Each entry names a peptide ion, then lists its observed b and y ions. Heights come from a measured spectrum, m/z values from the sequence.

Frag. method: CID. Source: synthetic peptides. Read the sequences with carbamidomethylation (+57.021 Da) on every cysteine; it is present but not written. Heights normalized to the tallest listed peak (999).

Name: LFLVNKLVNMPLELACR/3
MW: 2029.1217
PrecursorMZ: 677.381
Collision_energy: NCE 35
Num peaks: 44
203.5970 1 y3^2
260.1390 6 y4^2
261.1598 132 b2
335.1496 56 y2
358.2287 1 b6^2
374.2438 78 b3
381.2024 5 y6^2
406.1867 160 y3
414.7707 13 b7^2
429.7287 330 y7^2
464.3049 34 b8^2
473.3122 72 b4
495.2490 112 y8^2
519.2708 170 y4
521.3264 94 b9^2
552.2704 99 y9^2
586.8466 331 b10^2
587.3552 331 b5
601.8046 44 y10^2
635.3730 64 b11^2
648.3134 166 y5
658.3467 60 y11^2
691.9150 19 b12^2
715.4501 44 b6
722.3942 38 y12^2
756.4363 131 b13^2
761.3975 105 y6
779.4156 211 y13^2
812.9784 45 b14^2
828.9498 424 y14^2
848.4969 96 b15^2
858.4502 713 y7
885.4919 999 y15^2
927.6026 115 b8
928.5123 92 b16^2
959.0261 38 y16^2
989.4907 42 y8
1041.6455 106 b9
1103.5336 57 y9
1172.6860 172 b10
1202.6021 1 y10
1269.7388 2 b11
1315.6860 1 y11
1382.8229 3 b12

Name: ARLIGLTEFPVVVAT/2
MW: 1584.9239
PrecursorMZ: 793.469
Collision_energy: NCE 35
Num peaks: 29
228.1455 4 b2
290.1711 18 y3
341.2296 12 b3
363.2371 1 b7^2
389.2395 26 y4
427.7584 5 b8^2
454.3136 44 b4
488.3079 3 y5
501.2926 4 b9^2
511.3351 15 b5
549.8190 25 b10^2
698.4216 769 b13^2
725.4669 371 b7
732.4291 81 y7
733.9401 999 b14^2
757.9507 10 y14^2
854.5094 150 b8
861.4716 16 y8
962.5193 78 y9
1001.5778 474 b9
1075.6034 5 y10
1098.6306 9 b10
1132.6249 28 y11
1197.6990 226 b11
1245.7089 5 y12
1296.7675 505 b12
1358.7930 7 y13
1395.8358 221 b13
1466.8729 2 b14

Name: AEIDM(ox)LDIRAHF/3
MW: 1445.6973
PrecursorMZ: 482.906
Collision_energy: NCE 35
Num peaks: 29
152.0762 1 y2^2
166.0863 9 y1
201.0870 97 b2
265.6453 2 y4^2
303.1452 2 y2
314.1711 14 b3
322.1874 92 y5^2
374.1823 1 y3
379.7008 7 y6^2
429.1980 5 b4
436.2429 8 y7^2
509.7606 38 y8^2
530.2834 3 y4
537.2684 1 b9^2
567.2740 272 y9^2
576.2334 5 b5
623.8161 999 y10^2
641.3165 16 b11^2
643.3674 7 y5
688.3373 34 y11^2
689.3174 7 b6
758.3944 2 y6
804.3444 20 b7
871.4785 1 y7
917.4285 1 b8
1018.5139 1 y8
1073.5295 1 b9
1133.5408 1 y9
1144.5667 1 b10

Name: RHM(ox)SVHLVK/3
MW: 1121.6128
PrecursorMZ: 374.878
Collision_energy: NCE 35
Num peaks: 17
147.1128 394 y1
147.5873 394 b2^2
180.1363 80 y3^2
246.1812 237 y2
264.6210 103 b4^2
294.1673 325 b2
314.1552 227 b5^2
359.2653 469 y3
382.6847 469 b6^2
415.2336 201 y7^2
439.2267 999 b7^2
441.2027 298 b3
488.7609 915 b8^2
496.3242 542 y4
528.2347 28 b4
627.3032 170 b5
682.4246 69 y6

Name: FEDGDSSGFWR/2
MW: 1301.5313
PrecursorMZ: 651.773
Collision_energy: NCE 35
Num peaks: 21
277.1183 265 b2
361.1983 185 y2
370.1797 3 y6^2
392.1452 109 b3
449.1667 26 b4
456.2039 7 y8^2
508.2667 75 y3
513.7174 31 y9^2
564.1936 198 b5
565.2881 322 y4
578.2387 34 y10^2
652.3202 1 y5
738.2577 51 b7
739.3522 413 y6
795.2792 26 b8
854.3792 112 y7
911.4006 259 y8
942.3476 61 b9
1026.4275 999 y9
1128.4269 37 b10
1155.4701 34 y10